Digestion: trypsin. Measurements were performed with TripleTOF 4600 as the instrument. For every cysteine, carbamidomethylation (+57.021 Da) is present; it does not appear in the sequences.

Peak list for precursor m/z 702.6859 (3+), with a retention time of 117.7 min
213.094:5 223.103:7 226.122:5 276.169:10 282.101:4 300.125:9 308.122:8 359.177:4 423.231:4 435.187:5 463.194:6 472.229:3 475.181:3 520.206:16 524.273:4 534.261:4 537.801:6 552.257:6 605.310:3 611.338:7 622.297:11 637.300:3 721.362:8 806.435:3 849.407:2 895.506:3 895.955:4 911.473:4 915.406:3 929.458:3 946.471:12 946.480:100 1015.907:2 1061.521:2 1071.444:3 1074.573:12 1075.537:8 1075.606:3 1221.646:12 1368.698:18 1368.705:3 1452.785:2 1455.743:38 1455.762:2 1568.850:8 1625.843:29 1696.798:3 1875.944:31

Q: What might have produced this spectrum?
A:
* ETSYGLSFFKPQVGNFER - 99%

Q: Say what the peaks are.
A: y3^2+ +FER at 226.122; y5 +GN at 622.297; y6 +V at 721.362; y7 +Q at 849.407; y8 +P at 946.471; y9 +K at 1074.573; y10 +F at 1221.646; y11 +F at 1368.705; y12 +S at 1455.743; y13 +L at 1568.850; y14 +G at 1625.843; y16 +SY at 1875.944; y8-NH3 at 929.458; b3-H2O at 300.125; b5-H2O at 520.206; internal-FK at 276.169